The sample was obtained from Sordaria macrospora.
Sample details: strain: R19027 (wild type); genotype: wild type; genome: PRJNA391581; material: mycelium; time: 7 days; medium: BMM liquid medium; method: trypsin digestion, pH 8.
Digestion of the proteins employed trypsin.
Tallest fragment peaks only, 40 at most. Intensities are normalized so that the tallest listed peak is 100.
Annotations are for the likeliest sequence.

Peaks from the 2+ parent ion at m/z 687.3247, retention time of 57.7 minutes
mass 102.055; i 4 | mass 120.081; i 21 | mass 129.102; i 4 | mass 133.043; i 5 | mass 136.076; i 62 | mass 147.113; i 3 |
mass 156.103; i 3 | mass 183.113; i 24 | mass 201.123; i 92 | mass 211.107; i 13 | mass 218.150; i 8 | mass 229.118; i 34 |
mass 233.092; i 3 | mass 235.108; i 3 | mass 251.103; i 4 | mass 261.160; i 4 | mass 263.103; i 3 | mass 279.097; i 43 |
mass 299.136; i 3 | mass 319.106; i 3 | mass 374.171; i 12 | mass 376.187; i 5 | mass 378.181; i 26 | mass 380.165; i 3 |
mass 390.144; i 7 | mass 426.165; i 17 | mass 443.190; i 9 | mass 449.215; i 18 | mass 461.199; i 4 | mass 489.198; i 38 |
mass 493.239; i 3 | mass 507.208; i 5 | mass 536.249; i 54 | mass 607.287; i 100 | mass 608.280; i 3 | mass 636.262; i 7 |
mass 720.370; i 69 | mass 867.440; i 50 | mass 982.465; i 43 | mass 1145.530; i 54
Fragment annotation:
102.055  a1+
120.081  imm. F
129.102  y1-H2O+
133.043  imm. C(cam)
136.076  imm. Y
147.113  y1+
201.123  a2+
211.107  b2-H2O+
218.150  y2+
229.118  b2+
235.108  internal DF-CO
251.103  internal YD-CO
261.160  internal FL
263.103  internal DF
279.097  internal YD
319.106  internal SAC[+57.0215]
374.171  b3-H2O+
376.187  internal DFL
378.181  y3+
390.144  internal ASAC[+57.0215]
426.165  internal YDF
449.215  y4+
489.198  b4-H2O+
507.208  b4+
536.249  y5+
607.287  y6+
636.262  b5-H2O+
720.370  y7+
867.440  y8+
982.465  y9+
1145.530  y10+
Best hit: EVYDFLASAC[+57.0215]AK
Probability correct: 0.99
Other possibilities: none
Elemental formula: C61H92N14O20S | Monoisotopic mass: 1372.6333 Da | Error: +1.1 ppm | Intensity explained: 94% | Bonds covered: 10 of 11 | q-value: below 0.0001 | Neutral mass: 1372.635 Da | Order not fixed by the main ion series: E1-V2